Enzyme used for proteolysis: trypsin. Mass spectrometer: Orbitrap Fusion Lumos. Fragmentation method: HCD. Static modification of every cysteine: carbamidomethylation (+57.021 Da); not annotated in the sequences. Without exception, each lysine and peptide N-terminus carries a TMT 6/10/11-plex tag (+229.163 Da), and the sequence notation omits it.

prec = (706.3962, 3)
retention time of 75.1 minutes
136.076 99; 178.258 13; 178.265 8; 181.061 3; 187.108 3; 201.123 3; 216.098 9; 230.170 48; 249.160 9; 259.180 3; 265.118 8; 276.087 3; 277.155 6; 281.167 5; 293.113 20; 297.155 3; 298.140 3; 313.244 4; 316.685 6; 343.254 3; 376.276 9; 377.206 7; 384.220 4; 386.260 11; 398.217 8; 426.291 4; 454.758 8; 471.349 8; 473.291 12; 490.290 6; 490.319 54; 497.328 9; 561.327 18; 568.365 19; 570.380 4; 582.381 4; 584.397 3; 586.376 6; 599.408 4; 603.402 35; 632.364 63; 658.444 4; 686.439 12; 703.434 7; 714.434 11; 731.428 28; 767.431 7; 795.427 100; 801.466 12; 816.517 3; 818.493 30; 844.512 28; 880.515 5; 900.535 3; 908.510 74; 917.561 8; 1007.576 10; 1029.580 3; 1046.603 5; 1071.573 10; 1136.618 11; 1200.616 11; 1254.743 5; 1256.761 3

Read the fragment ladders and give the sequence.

The precursor has m/z 706.3962 and charge 3+, which gives a neutral mass of 2116.167 Da.

With water plus a proton (19.018) as the starting point, the y ladder from the C-terminus reads:
y2 490.319: +471.301 = possibly K(+229.16) + N (order not shown)
y3 603.402: +113.083 = L/I
y5 818.493: +215.091 = possibly N + T, or Q + S (order not shown)
y6 917.561: +99.068 = V
y7 1046.603: +129.042 = E
Remaining mass between the last y ion and MH+: 1070.57 = a stretch of undetermined residues

Here is the b series, read from the N-terminus and starting from a proton (1.007):
b1 377.206: +376.199 = M(+15.99) with the terminal +229.16
b2 490.290: +113.084 = L/I
b3 561.327: +71.037 = A
b4 632.364: +71.037 = A
b5 795.427: +163.063 = Y
b6 908.510: +113.083 = L/I
b7 1071.573: +163.063 = Y
b8 1200.616: +129.043 = E

Result: M[Oxidation]LAAYLYEV<gap 215.091>L<gap 471.301>, incomplete where a mass is shown. L stands for leucine or isoleucine, which have the same mass.

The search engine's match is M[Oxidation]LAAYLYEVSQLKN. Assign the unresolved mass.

215.091 = SQ (calculated 215.091)
471.301 = K[TMT6plex]N (calculated 471.301)
Calculated mass 2116.164 Da; observed 2116.167 Da.

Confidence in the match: confident, 99%
Fragment assignments:
136.076  immonium Y
187.108  internal-VS
216.098  internal-SQ
230.170  cleaved tag
249.160  internal-YL-CO
265.118  internal-YE-CO
277.155  internal-YL
293.113  internal-YE
377.206  b1
426.291  b2-CH4SO
471.349  internal-LK
473.291  y2-NH3
490.290  b2
490.319  y2
497.328  b3-CH4SO
561.327  b3
568.365  b4-CH4SO
586.376  y3-NH3
599.408  internal-QLK
603.402  y3
632.364  b4
686.439  internal-SQLK
714.434  y4-NH3
731.428  b5-CH4SO
767.431  a5
795.427  b5
801.466  y5-NH3
818.493  y5
844.512  b6-CH4SO
880.515  a6
900.535  y6-NH3
908.510  b6
917.561  y6
1007.576  b7-CH4SO
1029.580  y7-NH3
1046.603  y7
1071.573  b7
1136.618  b8-CH4SO
1200.616  b8